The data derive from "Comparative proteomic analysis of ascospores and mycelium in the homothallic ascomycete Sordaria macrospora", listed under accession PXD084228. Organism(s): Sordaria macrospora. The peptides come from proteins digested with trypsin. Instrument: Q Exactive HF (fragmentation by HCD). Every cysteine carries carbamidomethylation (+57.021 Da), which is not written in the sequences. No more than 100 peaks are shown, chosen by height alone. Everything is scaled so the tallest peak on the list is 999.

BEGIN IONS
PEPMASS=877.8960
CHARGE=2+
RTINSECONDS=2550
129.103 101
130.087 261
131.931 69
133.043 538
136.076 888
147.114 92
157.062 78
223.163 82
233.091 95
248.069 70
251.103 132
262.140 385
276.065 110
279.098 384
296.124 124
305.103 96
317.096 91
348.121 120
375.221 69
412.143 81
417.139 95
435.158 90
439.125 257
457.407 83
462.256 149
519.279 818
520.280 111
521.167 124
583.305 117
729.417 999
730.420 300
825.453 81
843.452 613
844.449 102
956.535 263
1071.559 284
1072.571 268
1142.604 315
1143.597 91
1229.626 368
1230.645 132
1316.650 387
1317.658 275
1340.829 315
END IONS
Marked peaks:
729.417,y7+
136.076,immonium Y
519.279,y5+
843.452,y8+
133.043,immonium C(cam)
1316.650,y13+
262.140,y2+
279.098,b2+
1229.626,y12+
1142.604,y11+
730.420,y7+ isotope
1071.559,y10+
1317.658,y13+ isotope
1072.571,y10+ isotope
956.535,y9+
130.087,y1-NH3+
439.125,b3+
462.256,y4+
251.103,a2+
583.305,internal PIGSID
520.280,y5+ isotope
276.065,internal DC
844.449,y8+ isotope
129.103,y1-H2O+
147.114,y1+
825.453,y8-H2O+
248.069,internal CS
375.221,y3+
Best candidate: YDCSSADINPIGSIDK - 90%
Mods: only the fixed ones
Formula: C73H115N19O29S
Calculated monoisotopic mass: 1753.7829 Da
Precursor error: -3.1 ppm
Share of listed intensity explained: 83%
Backbone bonds with an ion: 13 of 15
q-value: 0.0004
From protein: Glutamine-dependent NAD(+) synthetase (SMACR_08354, A0A8S8ZMQ6)
Species: Sordaria macrospora